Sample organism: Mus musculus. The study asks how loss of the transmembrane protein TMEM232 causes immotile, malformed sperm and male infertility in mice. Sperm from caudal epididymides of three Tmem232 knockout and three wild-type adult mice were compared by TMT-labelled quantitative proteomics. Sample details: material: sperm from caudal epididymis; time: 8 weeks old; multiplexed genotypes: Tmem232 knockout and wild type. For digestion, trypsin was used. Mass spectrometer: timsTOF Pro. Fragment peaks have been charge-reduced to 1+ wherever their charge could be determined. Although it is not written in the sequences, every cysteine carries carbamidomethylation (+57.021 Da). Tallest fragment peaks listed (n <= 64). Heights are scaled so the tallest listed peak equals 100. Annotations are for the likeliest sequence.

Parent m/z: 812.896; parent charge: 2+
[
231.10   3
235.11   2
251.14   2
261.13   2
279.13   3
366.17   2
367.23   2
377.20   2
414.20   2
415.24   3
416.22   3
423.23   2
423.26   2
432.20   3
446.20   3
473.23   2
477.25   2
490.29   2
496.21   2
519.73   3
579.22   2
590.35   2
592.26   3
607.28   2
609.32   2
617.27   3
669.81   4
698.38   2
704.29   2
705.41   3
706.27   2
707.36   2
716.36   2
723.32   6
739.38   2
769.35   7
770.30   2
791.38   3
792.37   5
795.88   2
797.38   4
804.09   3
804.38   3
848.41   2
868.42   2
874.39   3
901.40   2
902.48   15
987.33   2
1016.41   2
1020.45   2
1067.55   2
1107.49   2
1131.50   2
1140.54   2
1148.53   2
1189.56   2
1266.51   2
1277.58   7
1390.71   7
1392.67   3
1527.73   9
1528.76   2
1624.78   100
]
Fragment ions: 377.20 [y3] | 490.29 [y4] | 902.48 [y8] | 1277.58 [y11] | 1527.73 [y13] | 477.25 [b4] | 592.26 [b5] | 723.32 [b6] | 804.38 [precursor-NH3++] | 1624.78 [precursor]
Proposed peptide: PHLEDMPSEVITEK
ID confidence: 99%
Modified residues: none
Calculated monoisotopic mass: 1623.7814 Da
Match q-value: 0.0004
Residues the ladder does not order: H2-L3, P7-V10, T12-K14